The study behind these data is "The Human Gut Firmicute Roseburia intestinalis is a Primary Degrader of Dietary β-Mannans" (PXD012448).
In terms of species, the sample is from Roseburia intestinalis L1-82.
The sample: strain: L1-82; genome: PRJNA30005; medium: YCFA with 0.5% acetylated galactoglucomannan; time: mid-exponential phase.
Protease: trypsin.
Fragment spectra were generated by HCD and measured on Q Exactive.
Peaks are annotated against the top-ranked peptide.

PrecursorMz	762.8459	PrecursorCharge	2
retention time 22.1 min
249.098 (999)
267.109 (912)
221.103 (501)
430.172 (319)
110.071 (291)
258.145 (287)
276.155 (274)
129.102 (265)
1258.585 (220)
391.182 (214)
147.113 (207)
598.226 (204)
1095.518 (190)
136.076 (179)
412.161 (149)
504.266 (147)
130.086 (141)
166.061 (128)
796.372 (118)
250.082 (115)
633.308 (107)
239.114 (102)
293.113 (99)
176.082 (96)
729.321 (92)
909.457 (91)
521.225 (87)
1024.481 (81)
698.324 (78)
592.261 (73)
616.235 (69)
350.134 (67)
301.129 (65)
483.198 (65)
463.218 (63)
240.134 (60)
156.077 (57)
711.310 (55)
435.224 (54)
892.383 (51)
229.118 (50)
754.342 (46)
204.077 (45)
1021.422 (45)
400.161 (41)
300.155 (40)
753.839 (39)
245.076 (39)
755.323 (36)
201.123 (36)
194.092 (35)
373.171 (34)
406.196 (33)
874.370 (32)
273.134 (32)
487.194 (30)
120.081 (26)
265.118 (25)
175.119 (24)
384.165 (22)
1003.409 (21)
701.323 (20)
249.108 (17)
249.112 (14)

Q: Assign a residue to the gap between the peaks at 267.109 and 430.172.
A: The separation is 163.063, consistent with tyrosine (Y) at residue mass 163.063.

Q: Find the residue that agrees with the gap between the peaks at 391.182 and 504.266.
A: The spacing of 113.084 matches leucine or isoleucine (L/I), whose residue mass is 113.084.

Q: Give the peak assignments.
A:
147.113 → y1
276.155 → y2
391.182 → y3
504.266 → y4
633.308 → y5
796.372 → y6
909.457 → y7
1024.481 → y8
1095.518 → y9
1258.585 → y10
698.324 → y11^2
267.109 → b2
430.172 → b3
616.235 → b5
729.321 → b6
892.383 → b7
1021.422 → b8
129.102 → y1-18
130.086 → y1-17
258.145 → y2-18
373.171 → y3-18
249.098 → b2-18
412.161 → b3-18
483.198 → b4-18
598.226 → b5-18
711.310 → b6-18
874.370 → b7-18
1003.409 → b8-18
239.114 → a2
701.323 → a6
753.839 → p-18^2
201.123 → int. DI-28
229.118 → int. DI
245.076 → int. DE
265.118 → int. YE-28
273.134 → int. HY-28
293.113 → int. YE
300.155 → int. ADI
301.129 → int. HY
350.134 → int. YAD
406.196 → int. IYE
463.218 → int. YADI
487.194 → int. HYAD
521.225 → int. DIYE
110.071 → imm(H)
136.076 → imm(Y)
754.342 → p-18^2 13C

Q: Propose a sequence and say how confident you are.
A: EHYADIYEIDEK
Certainty: very high, 99%
Next best: nothing close

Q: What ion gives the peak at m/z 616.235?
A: m/z 616.235 is assigned as b5, that is, the first 5 residues (EHYAD), charge 1+.